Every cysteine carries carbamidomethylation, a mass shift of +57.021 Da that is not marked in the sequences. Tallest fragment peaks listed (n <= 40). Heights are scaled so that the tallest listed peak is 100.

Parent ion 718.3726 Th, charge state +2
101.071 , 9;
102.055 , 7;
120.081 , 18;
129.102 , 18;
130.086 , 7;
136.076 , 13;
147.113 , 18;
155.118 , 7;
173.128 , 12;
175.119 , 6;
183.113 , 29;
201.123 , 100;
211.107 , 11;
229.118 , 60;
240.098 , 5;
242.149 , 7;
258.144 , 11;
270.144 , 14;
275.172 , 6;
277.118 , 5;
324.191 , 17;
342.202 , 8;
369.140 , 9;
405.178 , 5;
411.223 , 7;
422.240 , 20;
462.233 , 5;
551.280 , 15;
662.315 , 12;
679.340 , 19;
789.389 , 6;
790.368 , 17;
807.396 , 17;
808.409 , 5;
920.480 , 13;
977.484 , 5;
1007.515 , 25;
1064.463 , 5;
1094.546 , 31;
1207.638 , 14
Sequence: EVLSSLQQEFQK - almost certain
Mods: none
Mass error: -3.3 ppm
Protein's organism: Dicentrarchus labrax
Peak annotations:
  101.07 immonium Q
  102.06 a1
  120.08 immonium F
  129.10 y1-H2O
  130.09 y1-NH3
  147.11 y1
  201.12 a2
  211.11 b2-H2O
  229.12 b2
  242.15 internal LQ
  258.14 y2-NH3
  275.17 y2
  277.12 internal EF
  324.19 b3-H2O
  342.20 b3
  405.18 internal QEF
  411.22 b4-H2O
  422.24 y3
  551.28 y4
  662.32 y5-NH3
  679.34 y5
  789.39 y6-H2O
  790.37 y6-NH3
  807.40 y6
  920.48 y7
  1007.52 y8
  1094.55 y9
  1207.64 y10

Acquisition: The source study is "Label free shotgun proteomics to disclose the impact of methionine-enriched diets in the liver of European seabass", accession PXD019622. The sample comes from Dicentrarchus labrax. The sample: material: liver; time: 85 days of feeding. Digested with trypsin. Spectra were acquired on Q Exactive.